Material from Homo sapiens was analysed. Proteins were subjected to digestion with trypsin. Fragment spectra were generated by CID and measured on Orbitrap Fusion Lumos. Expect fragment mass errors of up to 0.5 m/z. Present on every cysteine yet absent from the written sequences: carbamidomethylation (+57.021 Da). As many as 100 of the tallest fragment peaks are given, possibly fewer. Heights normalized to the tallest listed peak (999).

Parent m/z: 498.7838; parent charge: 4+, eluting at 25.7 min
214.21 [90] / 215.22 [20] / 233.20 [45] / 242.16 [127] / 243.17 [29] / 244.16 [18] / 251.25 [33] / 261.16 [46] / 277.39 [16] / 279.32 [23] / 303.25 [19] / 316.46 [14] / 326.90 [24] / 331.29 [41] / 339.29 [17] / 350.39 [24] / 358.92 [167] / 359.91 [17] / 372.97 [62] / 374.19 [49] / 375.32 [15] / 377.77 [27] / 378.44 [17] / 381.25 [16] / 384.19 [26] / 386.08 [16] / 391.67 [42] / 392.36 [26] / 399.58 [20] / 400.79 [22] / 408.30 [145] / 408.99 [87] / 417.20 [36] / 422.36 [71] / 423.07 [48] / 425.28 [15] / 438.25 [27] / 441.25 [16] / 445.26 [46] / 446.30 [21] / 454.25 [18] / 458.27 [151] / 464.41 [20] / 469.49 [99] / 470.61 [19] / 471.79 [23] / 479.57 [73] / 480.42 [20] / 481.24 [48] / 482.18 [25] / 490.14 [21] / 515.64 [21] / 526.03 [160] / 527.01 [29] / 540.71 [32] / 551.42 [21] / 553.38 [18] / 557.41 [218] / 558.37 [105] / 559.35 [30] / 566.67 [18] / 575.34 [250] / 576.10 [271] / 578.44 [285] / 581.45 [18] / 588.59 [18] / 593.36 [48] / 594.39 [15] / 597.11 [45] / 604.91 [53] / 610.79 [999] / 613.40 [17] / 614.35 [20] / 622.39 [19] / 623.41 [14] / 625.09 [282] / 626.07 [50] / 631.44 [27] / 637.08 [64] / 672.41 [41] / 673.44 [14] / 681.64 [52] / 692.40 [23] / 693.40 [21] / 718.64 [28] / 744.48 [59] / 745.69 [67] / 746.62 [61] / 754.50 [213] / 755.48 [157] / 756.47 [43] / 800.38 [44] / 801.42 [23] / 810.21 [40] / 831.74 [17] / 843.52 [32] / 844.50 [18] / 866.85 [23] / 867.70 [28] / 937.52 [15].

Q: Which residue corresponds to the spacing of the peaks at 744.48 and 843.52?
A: A difference of 99.04 is observed; it matches valine (V), residue mass 99.07.

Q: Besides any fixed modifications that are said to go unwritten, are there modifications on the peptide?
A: Nope.

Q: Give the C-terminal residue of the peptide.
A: Lysine, written K.

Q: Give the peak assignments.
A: y2-H2O (242.16), b2 (261.16), y3 (331.29), y8^2 (469.49), y9^2 (526.03), y5 (557.41), y5 iso1 (558.37), y10^2 (575.34), b15^3 or y15^3 (578.44), y16^3 (610.79), y11^2 (625.09), b5 (631.44), b6 (744.48), y7 (800.38), y7 iso1 (801.42), b7 (843.52), b7 iso1 (844.50)

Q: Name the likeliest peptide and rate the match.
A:
1. YPLKEIVVIHQDPEALK (prob. 0.99)

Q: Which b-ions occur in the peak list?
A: b2, b5, b6 and b7.

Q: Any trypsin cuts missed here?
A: missed=1; after K4.